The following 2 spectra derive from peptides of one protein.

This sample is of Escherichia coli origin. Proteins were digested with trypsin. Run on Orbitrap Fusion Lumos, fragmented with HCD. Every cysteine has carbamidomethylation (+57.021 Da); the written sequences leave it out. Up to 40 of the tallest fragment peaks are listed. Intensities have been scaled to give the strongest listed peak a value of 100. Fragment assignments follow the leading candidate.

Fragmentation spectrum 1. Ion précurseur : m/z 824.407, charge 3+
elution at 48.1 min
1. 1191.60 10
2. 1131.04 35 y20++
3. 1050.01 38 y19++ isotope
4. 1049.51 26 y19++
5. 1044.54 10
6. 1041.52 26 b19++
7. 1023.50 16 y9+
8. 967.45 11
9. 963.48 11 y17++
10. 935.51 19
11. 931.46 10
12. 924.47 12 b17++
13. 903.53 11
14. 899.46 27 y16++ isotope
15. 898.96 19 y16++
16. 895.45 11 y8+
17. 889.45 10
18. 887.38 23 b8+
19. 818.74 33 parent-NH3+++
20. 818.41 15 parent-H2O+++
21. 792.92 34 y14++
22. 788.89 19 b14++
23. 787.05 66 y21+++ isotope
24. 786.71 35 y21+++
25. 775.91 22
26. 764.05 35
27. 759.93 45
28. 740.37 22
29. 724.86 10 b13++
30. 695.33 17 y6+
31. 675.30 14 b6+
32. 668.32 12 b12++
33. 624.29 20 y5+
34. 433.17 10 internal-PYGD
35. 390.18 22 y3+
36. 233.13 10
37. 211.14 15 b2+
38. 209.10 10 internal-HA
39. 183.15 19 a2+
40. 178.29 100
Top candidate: LPYGDEPDPITHLQTVAPHHAY, 0.99

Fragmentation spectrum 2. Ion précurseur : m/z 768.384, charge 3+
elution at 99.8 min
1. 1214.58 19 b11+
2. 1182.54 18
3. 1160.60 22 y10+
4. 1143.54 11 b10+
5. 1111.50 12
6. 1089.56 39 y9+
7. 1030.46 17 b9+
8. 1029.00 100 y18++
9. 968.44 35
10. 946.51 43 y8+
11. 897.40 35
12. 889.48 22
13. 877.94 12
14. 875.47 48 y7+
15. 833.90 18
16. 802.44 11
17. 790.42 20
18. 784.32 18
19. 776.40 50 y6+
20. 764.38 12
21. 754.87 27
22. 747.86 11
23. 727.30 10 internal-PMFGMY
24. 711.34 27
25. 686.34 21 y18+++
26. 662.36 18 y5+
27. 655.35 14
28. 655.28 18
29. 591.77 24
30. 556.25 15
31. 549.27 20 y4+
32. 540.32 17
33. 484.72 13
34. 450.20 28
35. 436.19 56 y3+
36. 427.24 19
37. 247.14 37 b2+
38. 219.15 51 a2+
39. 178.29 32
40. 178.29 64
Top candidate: FVPMFGMYGLAE(+14.02)AVNLLCEK, 0.90

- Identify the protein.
  Uncharacterized protein YjjI (yjjI, P37342).

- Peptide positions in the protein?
  FVPMFGMYGLAEAVNLLCEK (313-332), LPYGDEPDPITHLQTVAPHHAY (393-414).

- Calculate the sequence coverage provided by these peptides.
  Sequence coverage: 42/516 residues, 8%.